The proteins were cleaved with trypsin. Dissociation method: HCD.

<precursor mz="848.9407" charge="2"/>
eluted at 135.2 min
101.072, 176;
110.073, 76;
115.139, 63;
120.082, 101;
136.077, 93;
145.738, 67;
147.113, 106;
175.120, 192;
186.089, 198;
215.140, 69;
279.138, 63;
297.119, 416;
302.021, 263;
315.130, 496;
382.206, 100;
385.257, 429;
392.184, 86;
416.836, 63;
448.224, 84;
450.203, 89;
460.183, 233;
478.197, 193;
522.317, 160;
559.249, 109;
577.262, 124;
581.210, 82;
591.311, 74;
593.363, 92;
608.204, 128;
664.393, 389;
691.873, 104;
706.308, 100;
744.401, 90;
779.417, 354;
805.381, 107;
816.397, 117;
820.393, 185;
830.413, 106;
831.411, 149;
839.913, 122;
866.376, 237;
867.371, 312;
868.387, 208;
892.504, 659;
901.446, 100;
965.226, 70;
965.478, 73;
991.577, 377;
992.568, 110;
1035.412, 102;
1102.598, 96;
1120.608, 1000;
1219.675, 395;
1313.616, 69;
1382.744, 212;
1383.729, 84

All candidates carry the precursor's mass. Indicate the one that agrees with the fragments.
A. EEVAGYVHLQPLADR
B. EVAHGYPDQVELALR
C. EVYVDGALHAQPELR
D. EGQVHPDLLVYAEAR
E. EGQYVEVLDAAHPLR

E. Totals of matched b and y ions: 1 for A, 1 for B, 2 for C, 4 for D and 17 for E.

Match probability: 0.99
Peak identities: y1 (175.120); y3 (385.257); y4 (522.317); y5 (593.363); y6 (664.393); y7 (779.417); y8 (892.504); y9 (991.577); y10 (1120.608); y11 (1219.675); y12 (1382.744); y12++ (691.873); b3 (315.130); b4 (478.197); b5 (577.262); b6 (706.308); b7 (805.381); y10-H2O (1102.598); b3-H2O (297.119); b4-H2O (460.183); b5-H2O (559.249); b8-NH3 (901.446); a4 (450.203); internal GQ (186.089); internal YVE (392.184); internal GQYV (448.224); imm Q (101.072); imm H (110.073); imm Y (136.077)